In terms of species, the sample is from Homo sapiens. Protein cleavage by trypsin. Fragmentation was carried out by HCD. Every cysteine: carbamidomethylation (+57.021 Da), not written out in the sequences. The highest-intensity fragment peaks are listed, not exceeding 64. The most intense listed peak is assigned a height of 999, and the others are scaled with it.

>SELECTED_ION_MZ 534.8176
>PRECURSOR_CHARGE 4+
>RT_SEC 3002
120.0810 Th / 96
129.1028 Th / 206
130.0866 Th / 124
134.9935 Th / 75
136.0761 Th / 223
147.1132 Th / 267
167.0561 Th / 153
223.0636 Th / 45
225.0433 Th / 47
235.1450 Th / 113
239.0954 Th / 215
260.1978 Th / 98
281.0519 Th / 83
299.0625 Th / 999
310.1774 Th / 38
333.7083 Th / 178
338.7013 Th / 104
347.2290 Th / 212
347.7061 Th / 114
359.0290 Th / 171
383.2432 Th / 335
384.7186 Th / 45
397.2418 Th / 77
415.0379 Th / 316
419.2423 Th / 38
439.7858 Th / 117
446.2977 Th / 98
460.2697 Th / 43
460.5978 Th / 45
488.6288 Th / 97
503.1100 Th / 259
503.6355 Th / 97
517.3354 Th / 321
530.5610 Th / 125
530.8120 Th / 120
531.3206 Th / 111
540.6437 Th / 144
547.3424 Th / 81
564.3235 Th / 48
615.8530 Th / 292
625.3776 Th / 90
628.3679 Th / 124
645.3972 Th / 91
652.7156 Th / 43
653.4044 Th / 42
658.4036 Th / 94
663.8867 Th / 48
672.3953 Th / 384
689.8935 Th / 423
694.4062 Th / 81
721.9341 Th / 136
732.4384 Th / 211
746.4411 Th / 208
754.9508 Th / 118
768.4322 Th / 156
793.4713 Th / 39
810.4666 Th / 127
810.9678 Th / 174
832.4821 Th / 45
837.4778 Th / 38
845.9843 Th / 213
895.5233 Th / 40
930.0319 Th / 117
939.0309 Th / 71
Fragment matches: 147.1132 y1, 260.1978 y2, 347.2290 y3, 446.2977 y4, 517.3354 y5, 645.3972 y6, 615.8530 y11^2+, 672.3953 y12^2+, 721.9341 y13^2+, 625.3776 y16^3+, 658.4036 y17^3+, 419.2423 b3, 547.3424 b4, 694.4062 b5, 347.7061 b5^2+, 793.4713 b6, 397.2418 b6^2+, 689.8935 b11^2+, 460.2697 b11^3+, 746.4411 b12^2+, 810.4666 b13^2+, 540.6437 b13^3+, 845.9843 b14^2+, 564.3235 b14^3+, 895.5233 b15^2+, 939.0309 b16^2+, 129.1028 y1-18, 130.0866 y1-17, 628.3679 y6-17, 663.8867 y12-17^2+, 338.7013 b5-18^2+, 837.4778 b14-17^2+, 930.0319 b16-18^2+, 235.1450 a2, 530.5610 parent-17^4+, 120.0810 F immonium, 136.0761 Y immonium, 530.8120 parent-17^4+ isotope, 810.9678 b13^2+ isotope
Rank 1: YVRKFVLMRANIQAVSLK - firm
Theoretical neutral mass: 2135.2401 Da | Error: +0.5 ppm | Intensity explained: 57% | Bonds covered: 14 of 17 | Species: Homo sapiens | Order not shown by the fragments: M8-N11